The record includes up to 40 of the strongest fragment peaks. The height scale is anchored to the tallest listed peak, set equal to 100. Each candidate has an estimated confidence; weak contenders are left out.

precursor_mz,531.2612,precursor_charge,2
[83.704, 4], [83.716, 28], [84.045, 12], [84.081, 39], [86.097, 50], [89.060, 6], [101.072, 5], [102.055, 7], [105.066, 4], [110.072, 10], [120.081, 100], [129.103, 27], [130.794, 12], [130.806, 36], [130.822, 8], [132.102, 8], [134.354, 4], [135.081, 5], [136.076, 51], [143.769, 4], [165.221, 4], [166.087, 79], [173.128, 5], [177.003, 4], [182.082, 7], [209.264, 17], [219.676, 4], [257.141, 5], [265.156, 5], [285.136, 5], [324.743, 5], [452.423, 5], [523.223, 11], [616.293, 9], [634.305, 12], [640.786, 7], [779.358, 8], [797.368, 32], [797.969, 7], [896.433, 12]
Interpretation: KSTTESYVF (0.90)
Calculated monoisotopic mass: 1060.5077 Da
Bonds covered: 3 of 8
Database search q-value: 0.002
Protein: NEDD4-binding protein 2-like 2 (N4BP2L2, Q92802)
Location: 27-35
Organism: Homo sapiens
Order not fixed by the main ion series: K1-S6
Peaks accounted for:
m/z 84.045: immonium E-H2O
m/z 84.081: immonium K-NH3
m/z 102.055: immonium E
m/z 120.081: immonium F
m/z 136.076: immonium Y
m/z 166.087: y1
m/z 265.156: y2
m/z 616.293: b6-H2O
m/z 634.305: b6
m/z 779.358: b7-H2O
m/z 797.368: b7
m/z 896.433: b8

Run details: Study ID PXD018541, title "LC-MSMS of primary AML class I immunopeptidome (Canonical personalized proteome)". Species: Homo sapiens. Conditions of this sample: material: leukemic blasts; clinical group: acute myeloid leukemia; extract: MHC class I peptides. The peptides were not produced by a protease digestion step. Spectra were acquired on Q Exactive HF.